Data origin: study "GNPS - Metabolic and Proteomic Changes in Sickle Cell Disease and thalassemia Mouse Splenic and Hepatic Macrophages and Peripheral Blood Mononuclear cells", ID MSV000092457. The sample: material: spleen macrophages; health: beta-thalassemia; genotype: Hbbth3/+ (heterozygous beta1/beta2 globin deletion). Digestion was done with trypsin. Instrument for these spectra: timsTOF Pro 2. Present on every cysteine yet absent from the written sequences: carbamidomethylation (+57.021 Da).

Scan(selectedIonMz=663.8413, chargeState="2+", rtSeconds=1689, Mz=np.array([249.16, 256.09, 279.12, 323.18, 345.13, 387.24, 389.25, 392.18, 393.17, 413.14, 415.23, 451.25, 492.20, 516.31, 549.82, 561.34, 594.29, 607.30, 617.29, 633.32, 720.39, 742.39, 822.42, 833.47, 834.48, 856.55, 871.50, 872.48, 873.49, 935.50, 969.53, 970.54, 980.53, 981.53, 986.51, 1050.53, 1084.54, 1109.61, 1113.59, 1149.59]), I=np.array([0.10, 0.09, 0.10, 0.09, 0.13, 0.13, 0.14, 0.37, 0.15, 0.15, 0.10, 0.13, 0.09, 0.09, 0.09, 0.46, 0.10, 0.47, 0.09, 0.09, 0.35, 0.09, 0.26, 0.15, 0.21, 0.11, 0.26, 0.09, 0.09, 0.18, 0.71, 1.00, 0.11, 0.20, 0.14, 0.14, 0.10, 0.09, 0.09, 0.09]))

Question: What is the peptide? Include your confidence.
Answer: LYDLNM(ox)PAFVK
ID confidence: high
Alternative assignments: n/a

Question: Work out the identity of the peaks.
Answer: a2 249.16, b3 392.18, internal PAFV 415.23, y5 561.34, y10^2+ 607.30, y7 822.42, y8-CH4SO 871.50, y8 935.50, y9 1050.53, y10-CH4SO 1149.59

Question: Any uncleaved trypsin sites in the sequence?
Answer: Count: 0.

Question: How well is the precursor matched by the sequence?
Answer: Calc. m/z 663.8418, error -0.7 ppm.

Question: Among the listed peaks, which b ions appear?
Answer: b3.